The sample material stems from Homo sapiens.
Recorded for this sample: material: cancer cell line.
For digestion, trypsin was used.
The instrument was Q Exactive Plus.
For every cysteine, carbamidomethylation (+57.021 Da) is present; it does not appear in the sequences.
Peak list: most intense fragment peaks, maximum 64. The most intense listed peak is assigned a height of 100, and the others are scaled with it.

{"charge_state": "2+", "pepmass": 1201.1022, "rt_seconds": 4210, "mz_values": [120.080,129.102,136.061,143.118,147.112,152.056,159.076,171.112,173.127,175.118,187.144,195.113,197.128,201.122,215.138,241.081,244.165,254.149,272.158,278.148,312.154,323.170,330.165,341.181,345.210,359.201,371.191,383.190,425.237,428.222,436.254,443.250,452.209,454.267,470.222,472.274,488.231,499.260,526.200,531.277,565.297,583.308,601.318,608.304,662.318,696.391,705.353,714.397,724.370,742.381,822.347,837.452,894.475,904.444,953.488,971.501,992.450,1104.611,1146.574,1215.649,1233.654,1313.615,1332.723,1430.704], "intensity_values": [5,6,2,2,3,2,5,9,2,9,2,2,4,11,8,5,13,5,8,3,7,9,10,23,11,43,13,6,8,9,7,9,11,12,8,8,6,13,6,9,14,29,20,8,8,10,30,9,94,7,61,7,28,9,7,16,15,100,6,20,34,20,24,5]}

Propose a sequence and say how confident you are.
1) SALSLELQEVEPLGLPQAS[Phospho]PSR | 0.99

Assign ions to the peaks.
143.118 int. LG-CO, 159.076 b2, 171.112 int. LG, 173.127 int. LS-CO, 175.118 y1, 201.122 int. LS, 244.165 a3, 254.149 b3-H2O, 272.158 b3, 312.154 int. SLE-H2O, 330.165 int. SLE, 341.181 b4-H2O, 359.201 y3, 371.191 int. ELQ, 428.222 y4-H3PO4, 443.250 int. LSLE, 454.267 b5-H2O, 472.274 b5, 499.260 y5-H3PO4, 526.200 y4, 583.308 b6-H2O, 601.318 b6, 696.391 b7-H2O, 714.397 b7, 724.370 y7-H3PO4, 822.347 y7, 837.452 y8-H3PO4, 894.475 y9-H3PO4, 953.488 b9-H2O, 971.501 b9, 992.450 y9, 1104.611 y11-H3PO4, 1233.654 y12-H3PO4, 1313.615 y12-H2O, 1332.723 y13-H3PO4, 1430.704 y13